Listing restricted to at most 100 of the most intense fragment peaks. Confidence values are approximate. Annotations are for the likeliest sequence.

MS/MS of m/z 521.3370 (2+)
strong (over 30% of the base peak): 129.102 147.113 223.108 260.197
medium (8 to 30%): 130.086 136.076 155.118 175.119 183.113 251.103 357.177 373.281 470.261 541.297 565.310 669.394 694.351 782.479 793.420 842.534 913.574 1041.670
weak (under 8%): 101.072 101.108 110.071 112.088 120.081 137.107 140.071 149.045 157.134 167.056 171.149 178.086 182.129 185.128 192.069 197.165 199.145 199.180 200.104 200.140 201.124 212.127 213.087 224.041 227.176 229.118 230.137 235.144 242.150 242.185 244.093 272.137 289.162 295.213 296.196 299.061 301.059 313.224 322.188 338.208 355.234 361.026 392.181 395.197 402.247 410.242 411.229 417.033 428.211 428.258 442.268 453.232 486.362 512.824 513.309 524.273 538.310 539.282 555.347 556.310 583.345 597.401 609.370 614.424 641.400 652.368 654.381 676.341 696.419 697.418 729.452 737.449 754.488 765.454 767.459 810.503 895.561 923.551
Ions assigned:
ion	m/z
y1 +K	147.113
y2 +L	260.197
y3 +I	373.281
y4 +L	486.362
y5 +Q	614.424
y6 +D	729.452
y7 +L	842.534
y8 +A	913.574
b2 +KA	200.140
b3 +L	313.224
b5 +DQ	556.310
b6 +L	669.394
b7 +I	782.479
b8 +L	895.561
y1-H2O	129.102
y1-NH3	130.086
y2-H2O	242.185
y5-NH3	597.401
b2-H2O	182.129
b2-NH3	183.113
b3-H2O	295.213
b3-NH3	296.196
b4-H2O	410.242
b4-NH3	411.229
b5-NH3	539.282
b6-NH3	652.368
b7-NH3	765.454
a1	101.108
a6	641.400
a7	754.488
precursor-NH3^2	512.824
precursor	1041.670
int. QLI	355.234
int. LDQ	357.177
int. LDQL	470.261
Imm-Q	101.072
Best match: KALDQLILK [99%]
Elemental formula: C48H88N12O13 | Theoretical neutral mass: 1040.6594 Da | Mass error: +0.1 ppm | Backbone bonds with an ion: 8 of 8 | Source protein: Formate-dependent phosphoribosylglycinamide formyltransferase (purT, P39771) | Organism: Bacillus subtilis

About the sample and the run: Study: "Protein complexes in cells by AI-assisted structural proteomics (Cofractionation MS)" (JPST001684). organism=Bacillus subtilis subsp. subtilis str. 168. Sample details: strain: 168. The protein sample was treated with trypsin for digestion. For these measurements the instrument was Q Exactive.